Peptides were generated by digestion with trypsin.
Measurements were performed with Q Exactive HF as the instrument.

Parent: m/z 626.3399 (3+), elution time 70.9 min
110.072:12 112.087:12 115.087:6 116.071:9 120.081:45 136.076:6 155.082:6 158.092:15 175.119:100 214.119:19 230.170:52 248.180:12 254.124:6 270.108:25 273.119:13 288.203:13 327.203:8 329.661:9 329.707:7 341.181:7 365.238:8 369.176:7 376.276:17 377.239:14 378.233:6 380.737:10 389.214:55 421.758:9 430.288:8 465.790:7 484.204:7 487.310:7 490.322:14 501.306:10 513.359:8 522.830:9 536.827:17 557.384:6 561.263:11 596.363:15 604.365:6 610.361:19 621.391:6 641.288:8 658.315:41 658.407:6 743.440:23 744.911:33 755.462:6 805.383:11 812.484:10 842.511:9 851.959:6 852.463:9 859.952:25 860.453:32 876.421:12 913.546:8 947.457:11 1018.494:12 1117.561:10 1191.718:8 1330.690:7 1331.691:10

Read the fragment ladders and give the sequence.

Precursor: m/z 626.3399; charge: 3+; neutral mass: 1875.998 Da.

With water plus a proton (19.018) as the starting point, the y ladder from the C-terminus reads:
y1 175.119: +156.101 = R
y3 389.214: +214.095 = a mass that would fit D + V
y5 561.263: +172.049 = a mass that would fit D + G
y6 658.315: +97.052 = P
y7 805.383: +147.068 = F
y8 876.421: +71.038 = A
y9 947.457: +71.036 = A
y10 1018.494: +71.037 = A
y11 1117.561: +99.067 = V
How far from the last y ion to MH+? 759.44 = an unread stretch

b ladder, read from the N-terminal end, beginning with a proton (1.007):
b1 377.239: +376.232 = F with the terminal +229.16
b2 490.322: +113.083 = L/I
b3 604.365: +114.043 = N

Given the precursor mass, the b ion at 604.365 and the y ion at 1117.561 break bonds that are 156.09 apart: R

These steps get as far as [TMT6plex]-FLNRVAAAFP[gap 172.049][gap 214.095]R, leaving the gaps open. Each L may be isoleucine.

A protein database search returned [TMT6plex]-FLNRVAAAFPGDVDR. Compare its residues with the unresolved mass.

GD weighs 172.048, for the gap of 172.049.
VD weighs 214.095, for the gap of 214.095.
Calculated mass 1876.016 Da; observed 1875.998 Da.

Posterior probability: 99%
Assigned peaks: 112.087 immonium R-NH3 | 120.081 immonium F | 155.082 int(PG) | 158.092 y1-NH3 | 175.119 y1 | 214.119 int(AAA) | 230.170 cleaved tag | 270.108 int(PGD) | 273.119 y2-NH3 | 329.661 y6 2+ | 369.176 int(PGDV) | 377.239 b1 | 380.737 b4 2+ | 389.214 y3 | 421.758 b5-NH3 2+ | 465.790 b6 2+ | 484.204 int(PGDVD) | 490.322 b2 | 501.306 b7 2+ | 536.827 b8 2+ | 561.263 y5 | 604.365 b3 | 610.361 b9 2+ | 641.288 y6-NH3 | 658.315 y6 | 743.440 b4-NH3 | 744.911 b12 2+ | 805.383 y7 | 842.511 b5-NH3 | 851.959 b14 2+ | 852.463 b14 2+ iso1 | 876.421 y8 | 913.546 b6-NH3 | 947.457 y9 | 1018.494 y10 | 1117.561 y11